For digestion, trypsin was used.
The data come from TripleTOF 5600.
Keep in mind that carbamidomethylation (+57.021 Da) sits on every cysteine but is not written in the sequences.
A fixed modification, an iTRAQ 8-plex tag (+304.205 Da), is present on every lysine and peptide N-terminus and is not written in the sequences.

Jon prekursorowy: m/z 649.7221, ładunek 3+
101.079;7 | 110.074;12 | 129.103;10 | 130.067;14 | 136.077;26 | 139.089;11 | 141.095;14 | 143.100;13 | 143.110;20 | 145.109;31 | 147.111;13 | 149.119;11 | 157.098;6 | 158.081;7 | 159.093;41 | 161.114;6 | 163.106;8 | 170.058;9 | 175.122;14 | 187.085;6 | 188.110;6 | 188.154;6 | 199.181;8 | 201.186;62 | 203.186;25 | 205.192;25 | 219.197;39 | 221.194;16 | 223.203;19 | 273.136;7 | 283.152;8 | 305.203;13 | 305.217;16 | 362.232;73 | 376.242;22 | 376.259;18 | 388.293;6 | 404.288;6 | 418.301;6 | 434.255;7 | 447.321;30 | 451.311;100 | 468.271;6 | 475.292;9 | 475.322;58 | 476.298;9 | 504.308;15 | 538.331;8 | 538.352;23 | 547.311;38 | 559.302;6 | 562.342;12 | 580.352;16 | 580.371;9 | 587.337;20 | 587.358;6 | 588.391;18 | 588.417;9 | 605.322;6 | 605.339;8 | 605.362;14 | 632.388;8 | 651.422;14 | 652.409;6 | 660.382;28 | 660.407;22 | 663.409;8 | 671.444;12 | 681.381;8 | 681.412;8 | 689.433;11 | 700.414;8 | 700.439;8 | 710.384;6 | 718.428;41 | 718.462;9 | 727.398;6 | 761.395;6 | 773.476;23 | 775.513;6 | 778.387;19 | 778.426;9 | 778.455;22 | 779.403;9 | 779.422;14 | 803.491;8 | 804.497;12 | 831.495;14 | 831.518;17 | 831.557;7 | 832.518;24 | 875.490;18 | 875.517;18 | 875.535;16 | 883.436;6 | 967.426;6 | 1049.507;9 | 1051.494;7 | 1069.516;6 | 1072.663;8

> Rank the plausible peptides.
AQTLILQPPTEK (confident)

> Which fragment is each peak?
451.311 y1, 718.428 b4, 376.242 b1, 778.455 y4, 587.337 b3-H2O, 875.517 y5, 831.518 b5, 580.352 y2, 504.308 b2, 605.362 b3, 562.342 y2-H2O, 1072.663 b7, 681.412 y3, 700.439 b4-H2O, 663.409 y3-H2O

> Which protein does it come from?
ATPase 13A1 (ATP13A1, A0ABI8AR78), residues 767 to 778.

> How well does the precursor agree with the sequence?
The m/z calculates to 649.7293, so the error is -11.1 ppm.